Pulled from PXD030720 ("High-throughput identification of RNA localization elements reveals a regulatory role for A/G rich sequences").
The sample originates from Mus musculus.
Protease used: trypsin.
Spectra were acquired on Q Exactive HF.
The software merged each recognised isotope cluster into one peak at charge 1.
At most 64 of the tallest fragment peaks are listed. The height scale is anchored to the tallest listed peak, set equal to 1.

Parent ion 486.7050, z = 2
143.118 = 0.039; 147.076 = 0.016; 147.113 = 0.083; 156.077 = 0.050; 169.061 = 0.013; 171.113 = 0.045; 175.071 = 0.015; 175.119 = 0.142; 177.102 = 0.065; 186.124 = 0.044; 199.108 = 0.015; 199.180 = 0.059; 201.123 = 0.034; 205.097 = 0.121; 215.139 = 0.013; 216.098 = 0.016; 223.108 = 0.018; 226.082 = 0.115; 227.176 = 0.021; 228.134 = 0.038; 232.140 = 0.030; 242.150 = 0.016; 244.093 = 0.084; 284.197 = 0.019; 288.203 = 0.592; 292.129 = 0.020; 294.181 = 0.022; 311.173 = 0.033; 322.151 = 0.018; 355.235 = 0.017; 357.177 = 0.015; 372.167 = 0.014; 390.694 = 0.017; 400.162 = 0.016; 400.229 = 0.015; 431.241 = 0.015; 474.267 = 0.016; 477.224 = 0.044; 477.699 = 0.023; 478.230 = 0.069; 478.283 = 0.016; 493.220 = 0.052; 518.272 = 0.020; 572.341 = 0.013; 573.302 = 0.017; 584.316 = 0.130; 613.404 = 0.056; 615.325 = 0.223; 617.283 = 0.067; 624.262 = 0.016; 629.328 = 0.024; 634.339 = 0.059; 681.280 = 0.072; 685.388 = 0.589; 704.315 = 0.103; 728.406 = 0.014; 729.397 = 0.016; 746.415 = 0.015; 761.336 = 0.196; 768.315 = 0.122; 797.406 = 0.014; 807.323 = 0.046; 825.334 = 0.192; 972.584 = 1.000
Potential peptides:
- FGSGM(+15.99)NMGR, 0.70
- FGSGMNM(+15.99)GR, 0.30
Positional isomers that this scan does not fully resolve.
From protein: Heterogeneous nuclear ribonucleoprotein M (Hnrnpm, Q9D0E1); Location: 362-370
Fragment matches under the best match: 175.119 [y1+], 177.102 [a2+], 205.097 [b2+], 232.140 [y2+], 292.129 [b3+], 477.224 [y4+], 477.699 [precursor-H2O++], 617.283 [y6-CH4SO+], 624.262 [y5+], 681.280 [y6+], 704.315 [y7-CH4SO+], 761.336 [y8-CH4SO+], 768.315 [y7+], 807.323 [y8-H2O+], 825.334 [y8+]